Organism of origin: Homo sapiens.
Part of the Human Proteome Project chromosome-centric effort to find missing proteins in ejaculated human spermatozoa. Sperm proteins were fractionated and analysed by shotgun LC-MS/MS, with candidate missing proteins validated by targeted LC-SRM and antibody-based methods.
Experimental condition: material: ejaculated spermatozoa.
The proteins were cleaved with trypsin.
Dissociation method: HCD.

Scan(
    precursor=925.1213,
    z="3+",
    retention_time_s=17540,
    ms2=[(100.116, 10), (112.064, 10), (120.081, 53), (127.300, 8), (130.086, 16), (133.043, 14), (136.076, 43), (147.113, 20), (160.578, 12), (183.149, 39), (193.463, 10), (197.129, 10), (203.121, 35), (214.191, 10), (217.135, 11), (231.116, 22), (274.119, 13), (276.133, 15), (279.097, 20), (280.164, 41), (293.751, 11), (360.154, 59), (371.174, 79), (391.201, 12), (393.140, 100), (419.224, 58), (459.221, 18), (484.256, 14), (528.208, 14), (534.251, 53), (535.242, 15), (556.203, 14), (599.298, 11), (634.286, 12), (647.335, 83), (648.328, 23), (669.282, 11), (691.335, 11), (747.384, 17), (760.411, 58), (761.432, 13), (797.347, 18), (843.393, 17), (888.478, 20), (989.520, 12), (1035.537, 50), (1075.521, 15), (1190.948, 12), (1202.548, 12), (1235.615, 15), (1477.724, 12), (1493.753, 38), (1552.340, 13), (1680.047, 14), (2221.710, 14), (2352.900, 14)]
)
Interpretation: YNDYIQPIC[Carbamidomethyl]LPFDVFQILDGNTK (confidence 0.98)
Formula: C128H189N29O38S
Calculated monoisotopic mass: 2772.3469 Da
Precursor mass error: -1.7 ppm
Matched intensity: 65%
Order not shown by the fragments: Y1-D3, P7-L10, P11-V14, G20-T22
Labelled peaks: 393.14 = b3; 647.34 = y6; 371.17 = internal-PIC[Carbamidomethyl]; 360.15 = internal-PFD; 419.22 = y4; 760.41 = y7; 120.08 = imm(F); 534.25 = y5; 1035.54 = y9; 136.08 = imm(Y); 1493.75 = y13; 147.11 = y1; 279.10 = internal-DY; 888.48 = y8; 459.22 = internal-PFDV; 797.35 = b6; 747.38 = y13^2+; 130.09 = y1-NH3; 276.13 = internal-FQ; 484.26 = internal-PIC[Carbamidomethyl]L; 133.04 = imm(C(cam)); 528.21 = a4; 556.20 = b4; 274.12 = internal-IC[Carbamidomethyl]; 669.28 = b5